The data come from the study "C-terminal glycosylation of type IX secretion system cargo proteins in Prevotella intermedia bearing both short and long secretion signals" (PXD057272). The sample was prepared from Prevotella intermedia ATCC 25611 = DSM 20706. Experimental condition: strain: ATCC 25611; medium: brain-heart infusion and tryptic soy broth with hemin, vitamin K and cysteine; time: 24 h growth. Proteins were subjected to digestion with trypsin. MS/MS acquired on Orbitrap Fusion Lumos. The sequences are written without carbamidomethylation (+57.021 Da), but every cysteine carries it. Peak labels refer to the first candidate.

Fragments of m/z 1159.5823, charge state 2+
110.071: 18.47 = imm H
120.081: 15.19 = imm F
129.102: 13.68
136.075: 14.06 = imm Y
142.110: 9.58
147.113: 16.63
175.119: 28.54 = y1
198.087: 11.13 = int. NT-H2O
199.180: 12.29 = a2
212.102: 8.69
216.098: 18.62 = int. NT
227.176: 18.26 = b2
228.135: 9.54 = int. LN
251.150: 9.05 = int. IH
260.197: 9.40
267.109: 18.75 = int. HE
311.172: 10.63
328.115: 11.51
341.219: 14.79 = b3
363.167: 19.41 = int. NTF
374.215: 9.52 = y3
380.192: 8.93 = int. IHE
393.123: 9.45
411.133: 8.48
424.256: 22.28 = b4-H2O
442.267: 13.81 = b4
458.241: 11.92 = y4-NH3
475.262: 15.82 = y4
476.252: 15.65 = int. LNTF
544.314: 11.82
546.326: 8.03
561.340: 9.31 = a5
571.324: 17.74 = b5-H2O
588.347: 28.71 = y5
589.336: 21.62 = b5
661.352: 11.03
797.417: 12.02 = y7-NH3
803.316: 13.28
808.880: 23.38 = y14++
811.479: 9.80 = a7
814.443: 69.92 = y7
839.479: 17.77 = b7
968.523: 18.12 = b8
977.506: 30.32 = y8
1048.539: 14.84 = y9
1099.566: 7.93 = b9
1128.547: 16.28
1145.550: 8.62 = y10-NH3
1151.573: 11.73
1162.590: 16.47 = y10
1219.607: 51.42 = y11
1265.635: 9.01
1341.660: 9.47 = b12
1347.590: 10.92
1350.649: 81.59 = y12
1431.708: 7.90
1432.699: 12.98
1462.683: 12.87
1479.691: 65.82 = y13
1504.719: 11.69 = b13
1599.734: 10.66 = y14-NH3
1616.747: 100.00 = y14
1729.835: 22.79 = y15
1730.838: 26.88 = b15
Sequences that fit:
* LLNTFIHEMGNAYPELTAQR - almost certain
PTMs: none; Chemical formula: C103H160N28O31S; Calculated mass: 2317.1525 Da; Mass error: -1.1 ppm; Share of listed intensity explained: 82%; Protein: Alanine--tRNA ligase (alaS, A0AAD1BIR5); Protein positions: 366-385; Observed mass: 2317.150 Da; Residues whose order the peaks leave open: P14-E15, A18-Q19